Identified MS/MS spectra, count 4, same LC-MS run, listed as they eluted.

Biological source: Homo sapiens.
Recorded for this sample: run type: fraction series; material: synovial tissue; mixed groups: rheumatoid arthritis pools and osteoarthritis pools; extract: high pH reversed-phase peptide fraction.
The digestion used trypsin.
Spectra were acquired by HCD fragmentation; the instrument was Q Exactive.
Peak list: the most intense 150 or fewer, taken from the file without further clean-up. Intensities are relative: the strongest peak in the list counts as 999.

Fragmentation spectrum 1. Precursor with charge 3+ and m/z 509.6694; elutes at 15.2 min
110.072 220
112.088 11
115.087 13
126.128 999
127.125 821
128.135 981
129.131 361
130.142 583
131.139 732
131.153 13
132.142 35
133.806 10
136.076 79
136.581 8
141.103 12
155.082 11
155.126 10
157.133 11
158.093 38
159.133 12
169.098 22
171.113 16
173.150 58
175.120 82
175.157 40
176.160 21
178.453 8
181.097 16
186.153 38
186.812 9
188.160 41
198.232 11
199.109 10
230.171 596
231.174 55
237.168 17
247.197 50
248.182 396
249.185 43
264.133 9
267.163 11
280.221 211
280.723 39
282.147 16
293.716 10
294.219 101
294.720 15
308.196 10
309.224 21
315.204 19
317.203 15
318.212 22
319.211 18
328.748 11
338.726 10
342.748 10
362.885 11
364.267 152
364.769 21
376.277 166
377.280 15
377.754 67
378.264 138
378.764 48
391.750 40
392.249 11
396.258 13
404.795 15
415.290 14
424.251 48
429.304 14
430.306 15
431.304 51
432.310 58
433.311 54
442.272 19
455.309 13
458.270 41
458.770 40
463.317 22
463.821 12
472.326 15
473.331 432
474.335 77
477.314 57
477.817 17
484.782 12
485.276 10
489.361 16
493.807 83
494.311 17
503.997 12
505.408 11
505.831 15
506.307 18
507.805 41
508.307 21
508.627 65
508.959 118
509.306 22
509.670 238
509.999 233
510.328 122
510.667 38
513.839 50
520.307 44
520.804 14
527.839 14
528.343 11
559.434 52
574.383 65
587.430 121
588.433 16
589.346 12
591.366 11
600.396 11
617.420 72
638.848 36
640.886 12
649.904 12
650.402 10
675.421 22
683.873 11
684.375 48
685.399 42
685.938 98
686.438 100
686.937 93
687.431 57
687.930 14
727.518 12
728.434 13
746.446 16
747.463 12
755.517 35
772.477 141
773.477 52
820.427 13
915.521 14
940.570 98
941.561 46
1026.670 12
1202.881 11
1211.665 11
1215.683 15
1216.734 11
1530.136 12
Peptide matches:
1. [TMT6plex]-K[TMT6plex]PAPTTPK[TMT6plex] [99%]
Fragment ions: tag reporter at 126.128, tag reporter at 128.135, tag reporter at 127.125, tag reporter at 131.139, intact tag at 230.171, tag reporter at 130.142, y2 at 473.331, tag reporter at 129.131, prec³⁺ at 509.670, y1 at 376.277, y5 at 772.477, b3²⁺ at 378.264, b1 at 587.430, b1²⁺ at 294.219, y7 at 940.570, y2 13C at 474.335, y3 at 574.383, b5²⁺ at 477.314, intact tag 13C at 231.174, y5 13C at 773.477, a1 at 559.434, b3²⁺ 13C at 378.764, tag reporter 13C at 132.142, b3 at 755.517, y4 at 675.421, y2²⁺ at 237.168, b5²⁺ 13C at 477.817, b1 13C at 588.433, b1²⁺ 13C at 294.720, y1 13C at 377.280, b6²⁺ at 527.839, prec-NH3³⁺ at 503.997, a3 at 727.518, b6²⁺ 13C at 528.343, b2²⁺ at 342.748

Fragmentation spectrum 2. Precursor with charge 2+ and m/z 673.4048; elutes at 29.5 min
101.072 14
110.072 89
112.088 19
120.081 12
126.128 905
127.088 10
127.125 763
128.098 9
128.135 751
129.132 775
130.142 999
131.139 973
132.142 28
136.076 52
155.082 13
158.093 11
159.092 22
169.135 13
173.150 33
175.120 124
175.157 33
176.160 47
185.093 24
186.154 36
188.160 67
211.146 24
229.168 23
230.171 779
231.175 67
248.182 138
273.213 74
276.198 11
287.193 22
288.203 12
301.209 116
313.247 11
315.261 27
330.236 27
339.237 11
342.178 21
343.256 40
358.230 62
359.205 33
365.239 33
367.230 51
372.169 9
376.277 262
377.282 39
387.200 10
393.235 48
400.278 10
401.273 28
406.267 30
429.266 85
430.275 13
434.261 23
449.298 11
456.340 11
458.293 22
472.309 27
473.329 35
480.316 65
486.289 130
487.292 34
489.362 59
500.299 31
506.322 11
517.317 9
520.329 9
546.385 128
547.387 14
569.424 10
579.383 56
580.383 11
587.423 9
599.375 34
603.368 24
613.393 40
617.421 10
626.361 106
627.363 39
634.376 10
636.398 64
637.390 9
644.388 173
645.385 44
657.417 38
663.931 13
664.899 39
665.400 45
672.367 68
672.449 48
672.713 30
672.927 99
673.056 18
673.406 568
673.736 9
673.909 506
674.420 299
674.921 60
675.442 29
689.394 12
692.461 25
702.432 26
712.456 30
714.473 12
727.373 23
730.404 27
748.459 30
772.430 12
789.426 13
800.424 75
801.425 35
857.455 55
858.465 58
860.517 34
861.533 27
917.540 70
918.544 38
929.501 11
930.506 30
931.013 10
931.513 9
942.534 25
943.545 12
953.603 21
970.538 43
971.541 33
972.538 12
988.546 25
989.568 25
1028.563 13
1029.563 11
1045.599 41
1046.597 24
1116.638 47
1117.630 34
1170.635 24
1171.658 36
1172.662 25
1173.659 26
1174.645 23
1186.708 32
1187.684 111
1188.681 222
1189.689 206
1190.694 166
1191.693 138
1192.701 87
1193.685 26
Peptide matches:
1. [TMT6plex]-AQGWQGLK[TMT6plex] [99%]
Fragment ions: tag reporter at 130.142, tag reporter at 131.139, tag reporter at 126.128, intact tag at 230.171, tag reporter at 129.132, tag reporter at 127.125, tag reporter at 128.135, prec²⁺ at 673.406, prec²⁺ 13C at 673.909, y1 at 376.277, b3 at 486.289, y3 at 546.385, b1 at 301.209, b2 at 429.266, b5 at 800.424, a1 at 273.213, y6 at 917.540, intact tag 13C at 231.175, y2 at 489.362, b6 13C at 858.465, b6 at 857.455, prec-NH3²⁺ 13C at 665.400, b7 at 970.538, y7 at 1045.599, y1 13C at 377.282, prec-NH3²⁺ at 664.899, y6 13C at 918.544, y4-NH3 at 657.417, b5 13C at 801.425, y5 at 860.517, b3 13C at 487.292, b7 13C at 971.541, a2 at 401.273, tag reporter 13C at 132.142, a7 at 942.534, y7 13C at 1046.597, a3 at 458.293, imm. W at 159.092, y3 13C at 547.387, imm. Q at 101.072, y7-NH3 at 1028.563, b7 13C2 at 972.538, a7 13C at 943.545, a5 at 772.430, y7-NH3 13C at 1029.563, internal QGW at 372.169

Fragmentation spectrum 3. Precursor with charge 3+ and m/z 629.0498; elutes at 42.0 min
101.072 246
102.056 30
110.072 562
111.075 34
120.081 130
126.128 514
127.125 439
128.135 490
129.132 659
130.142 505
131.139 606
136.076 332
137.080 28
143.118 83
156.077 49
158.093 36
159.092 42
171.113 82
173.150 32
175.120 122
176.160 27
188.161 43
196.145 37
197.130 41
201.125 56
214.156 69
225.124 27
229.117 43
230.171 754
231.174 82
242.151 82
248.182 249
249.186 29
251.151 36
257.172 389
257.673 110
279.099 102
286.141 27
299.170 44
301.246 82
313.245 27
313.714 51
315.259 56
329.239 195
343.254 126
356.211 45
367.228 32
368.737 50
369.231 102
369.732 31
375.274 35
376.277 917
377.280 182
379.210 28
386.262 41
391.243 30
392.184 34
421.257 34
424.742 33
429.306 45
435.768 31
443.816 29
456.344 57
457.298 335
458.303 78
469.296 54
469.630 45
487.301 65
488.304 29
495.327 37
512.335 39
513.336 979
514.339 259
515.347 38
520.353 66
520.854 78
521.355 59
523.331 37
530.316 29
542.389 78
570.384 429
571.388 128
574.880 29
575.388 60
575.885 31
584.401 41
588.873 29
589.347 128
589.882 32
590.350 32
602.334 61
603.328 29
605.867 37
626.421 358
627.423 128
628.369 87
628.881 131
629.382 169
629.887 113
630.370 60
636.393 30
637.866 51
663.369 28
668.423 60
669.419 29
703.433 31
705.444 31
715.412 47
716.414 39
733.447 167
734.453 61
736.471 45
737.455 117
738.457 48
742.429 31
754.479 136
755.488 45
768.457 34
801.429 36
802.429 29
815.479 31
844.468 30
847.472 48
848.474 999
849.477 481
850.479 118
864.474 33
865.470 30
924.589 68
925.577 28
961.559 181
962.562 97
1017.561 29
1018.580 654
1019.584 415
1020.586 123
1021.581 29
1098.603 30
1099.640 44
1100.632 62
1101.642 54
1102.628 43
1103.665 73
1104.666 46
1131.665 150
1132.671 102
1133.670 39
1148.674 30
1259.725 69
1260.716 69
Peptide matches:
1. [TMT6plex]-VQLYDLGLQIHK[TMT6plex] [99%]
Fragment ions: b5 at 848.474, y2 at 513.336, y1 at 376.277, intact tag at 230.171, tag reporter at 129.132, b7 at 1018.580, tag reporter at 131.139, imm. H at 110.072, tag reporter at 126.128, tag reporter at 130.142, tag reporter at 128.135, b5 13C at 849.477, tag reporter at 127.125, b3 at 570.384, b7 13C at 1019.584, y2²⁺ at 257.172, y3 at 626.421, b2 at 457.298, imm. Y at 136.076, y2 13C at 514.339, imm. Q at 101.072, b1 at 329.239, y1 13C at 377.280, b6 at 961.559, b4 at 733.447, b8 at 1131.665, y4 at 754.479, y3 13C at 627.423, b3 13C at 571.388, b7 13C2 at 1020.586, b5 13C2 at 850.479, y4-NH3 at 737.455, y2²⁺ 13C at 257.673, internal YD at 279.099, y4-NH3²⁺ at 369.231, b8 13C at 1132.671, b6 13C at 962.562, internal LG-CO at 143.118, intact tag 13C at 231.174, a1 at 301.246, internal QL at 242.151, internal LG at 171.113, a3 at 542.389, b2 13C at 458.303, a8 at 1103.665, b9 at 1259.725, internal QL-CO at 214.156, y6 at 924.589, b4 13C at 734.453, internal DL-CO at 201.125, y3²⁺ at 313.714, y4-NH3 13C at 738.457, a8 13C at 1104.666, y4-H2O at 736.471, y4 13C at 755.488, a2 at 429.306, internal GLQ at 299.170, internal DL at 229.117, b8 13C2 at 1133.670, y2 13C2 at 515.347, y2-H2O at 495.327, internal IH at 251.151, imm. H 13C at 111.075, internal LYD at 392.184, y4-NH3²⁺ 13C at 369.732, b7 13C3 at 1021.581, imm. Y 13C at 137.080, internal QIH at 379.210, internal DLG at 286.141

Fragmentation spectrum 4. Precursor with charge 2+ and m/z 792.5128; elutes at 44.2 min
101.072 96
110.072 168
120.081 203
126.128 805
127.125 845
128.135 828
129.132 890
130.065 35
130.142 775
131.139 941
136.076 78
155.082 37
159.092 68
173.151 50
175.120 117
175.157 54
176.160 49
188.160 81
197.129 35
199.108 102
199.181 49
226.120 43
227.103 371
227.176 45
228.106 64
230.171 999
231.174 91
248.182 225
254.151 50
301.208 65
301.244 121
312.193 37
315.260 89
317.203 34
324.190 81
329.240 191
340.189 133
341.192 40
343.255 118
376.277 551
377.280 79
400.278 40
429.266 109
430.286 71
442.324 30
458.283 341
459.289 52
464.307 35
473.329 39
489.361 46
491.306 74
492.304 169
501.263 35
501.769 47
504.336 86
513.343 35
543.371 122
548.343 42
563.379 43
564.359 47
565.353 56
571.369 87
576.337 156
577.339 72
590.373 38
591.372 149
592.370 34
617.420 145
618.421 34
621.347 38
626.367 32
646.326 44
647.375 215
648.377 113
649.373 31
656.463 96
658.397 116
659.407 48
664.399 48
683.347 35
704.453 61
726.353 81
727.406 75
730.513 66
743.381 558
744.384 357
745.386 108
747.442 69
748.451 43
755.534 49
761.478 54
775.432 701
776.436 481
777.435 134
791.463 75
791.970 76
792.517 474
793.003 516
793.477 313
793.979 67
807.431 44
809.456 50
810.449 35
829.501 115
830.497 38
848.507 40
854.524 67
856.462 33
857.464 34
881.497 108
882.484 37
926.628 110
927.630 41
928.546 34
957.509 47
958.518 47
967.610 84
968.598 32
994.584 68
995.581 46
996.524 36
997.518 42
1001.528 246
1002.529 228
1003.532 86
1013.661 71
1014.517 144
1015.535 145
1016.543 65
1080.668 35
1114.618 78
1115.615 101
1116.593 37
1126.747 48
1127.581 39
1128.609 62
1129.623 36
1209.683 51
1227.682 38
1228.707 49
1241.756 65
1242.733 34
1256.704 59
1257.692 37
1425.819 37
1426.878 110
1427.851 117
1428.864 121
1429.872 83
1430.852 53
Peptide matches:
1. [TMT6plex]-IDISPVLLQK[TMT6plex] [99%]
Fragment ions: intact tag at 230.171, tag reporter at 131.139, tag reporter at 129.132, tag reporter at 127.125, tag reporter at 128.135, tag reporter at 126.128, tag reporter at 130.142, y1 at 376.277, prec²⁺ at 792.517, b2 at 458.283, y3 at 617.420, a3 at 543.371, b1 at 343.255, b4 at 658.397, y6 at 926.628, imm. Q at 101.072, intact tag 13C at 231.174, a1 at 315.260, b3 at 571.369, y2 at 504.336, b7 at 967.610, y1 13C at 377.280, y7 at 1013.661, a2 at 430.286, b6 at 854.524, y4 at 730.513, y9 at 1241.756, b2 13C at 459.289, y8 at 1126.747, y6 13C at 927.630, y3 13C at 618.421